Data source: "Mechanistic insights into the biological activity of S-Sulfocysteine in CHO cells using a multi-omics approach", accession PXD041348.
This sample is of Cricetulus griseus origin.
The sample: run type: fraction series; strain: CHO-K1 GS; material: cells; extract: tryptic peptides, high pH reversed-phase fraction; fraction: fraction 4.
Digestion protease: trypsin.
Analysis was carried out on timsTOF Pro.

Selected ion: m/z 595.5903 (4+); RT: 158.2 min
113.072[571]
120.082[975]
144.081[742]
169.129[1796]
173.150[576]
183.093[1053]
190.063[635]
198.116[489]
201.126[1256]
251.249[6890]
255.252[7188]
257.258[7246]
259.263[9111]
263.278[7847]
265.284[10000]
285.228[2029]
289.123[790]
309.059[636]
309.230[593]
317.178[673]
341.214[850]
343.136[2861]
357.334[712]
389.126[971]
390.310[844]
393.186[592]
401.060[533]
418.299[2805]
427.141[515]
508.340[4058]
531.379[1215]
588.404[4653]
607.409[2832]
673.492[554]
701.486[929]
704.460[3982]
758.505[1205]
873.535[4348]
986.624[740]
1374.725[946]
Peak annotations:
389.126: internal-GC[Carbamidomethyl]NG
390.310: a1
418.299: b1
508.340: y2
531.379: b2
588.404: b3
607.409: y3
673.492: a4
701.486: b4
704.460: y4
758.505: b5
873.535: b6
986.624: b7
1374.725: b11
Plausible peptides: {"[TMTpro]-ILGLGDLGC[Carbamidomethyl]NGMGIPVGK[TMTpro]": "secure"}
Chemical formula: C92[13C]14H181N23[15N]4O29S2
Precursor mass error: +0.4 ppm
Bond coverage: 11 of 17
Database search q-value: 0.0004
Precursor neutral mass: 2378.332 Da